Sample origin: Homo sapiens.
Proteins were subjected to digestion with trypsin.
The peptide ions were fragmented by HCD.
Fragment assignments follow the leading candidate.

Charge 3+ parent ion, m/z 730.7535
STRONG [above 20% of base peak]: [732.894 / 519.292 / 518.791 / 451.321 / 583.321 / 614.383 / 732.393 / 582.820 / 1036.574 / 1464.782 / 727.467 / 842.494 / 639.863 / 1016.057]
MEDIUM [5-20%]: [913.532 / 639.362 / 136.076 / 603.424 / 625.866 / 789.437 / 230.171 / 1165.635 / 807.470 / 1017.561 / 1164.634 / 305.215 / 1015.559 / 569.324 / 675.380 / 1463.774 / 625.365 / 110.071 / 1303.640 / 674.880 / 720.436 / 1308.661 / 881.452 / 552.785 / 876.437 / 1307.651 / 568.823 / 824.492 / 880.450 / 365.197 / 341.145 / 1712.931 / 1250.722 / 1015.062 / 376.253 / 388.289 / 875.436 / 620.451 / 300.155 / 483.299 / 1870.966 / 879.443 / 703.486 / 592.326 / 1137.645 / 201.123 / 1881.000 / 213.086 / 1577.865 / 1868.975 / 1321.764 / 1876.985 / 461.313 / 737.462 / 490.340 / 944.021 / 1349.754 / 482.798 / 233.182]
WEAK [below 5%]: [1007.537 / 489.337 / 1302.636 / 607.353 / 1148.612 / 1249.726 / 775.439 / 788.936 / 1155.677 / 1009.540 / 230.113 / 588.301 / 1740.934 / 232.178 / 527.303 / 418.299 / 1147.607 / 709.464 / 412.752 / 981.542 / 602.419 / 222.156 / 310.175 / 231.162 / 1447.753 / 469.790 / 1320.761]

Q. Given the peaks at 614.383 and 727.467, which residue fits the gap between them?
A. It works out to 113.084, which fits leucine or isoleucine (L/I) (residue mass 113.084).

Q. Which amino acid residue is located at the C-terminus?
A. Residue: lysine (K).

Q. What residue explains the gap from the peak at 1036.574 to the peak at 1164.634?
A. For a gap of 128.060, the match is glutamine (Q), with residue mass 128.059.

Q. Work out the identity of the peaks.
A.
ion	m/z
b6²⁺ isotope	519.292
b6²⁺	518.791
y1	451.321
b7²⁺ isotope	583.321
y2	614.383
b10²⁺	732.393
b7²⁺	582.820
b6	1036.574
y3	727.467
y4	842.494
b8²⁺ isotope	639.863
y5	913.532
b8²⁺	639.362
imm(Y)	136.076
b7 isotope	1165.635
b4-NH3	807.470
b7	1164.634
whole tag	305.215
y7-NH3²⁺	569.324
b9²⁺ isotope	675.380
b10	1463.774
b9²⁺	674.880
b3-NH3	720.436
b4	824.492
internal-PDQ	341.145
internal-LAD	300.155
y7-NH3	1137.645
internal-IS	201.123
internal-PD	213.086
b1	461.313
b3	737.462
b2-NH3	607.353
b7-NH3 isotope	1148.612
b11²⁺	788.936
b7-NH3	1147.607
a3	709.464
b4²⁺	412.752
b1²⁺	231.162

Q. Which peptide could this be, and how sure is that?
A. [+304.2071]-RYISPDQLADLYK[+304.2071]
Match confidence: 0.99

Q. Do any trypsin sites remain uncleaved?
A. No cut occurred after R1, so the count is 1.

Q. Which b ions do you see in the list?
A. b1, b3, b4, b6, b7, b8, b9, b10 and b11.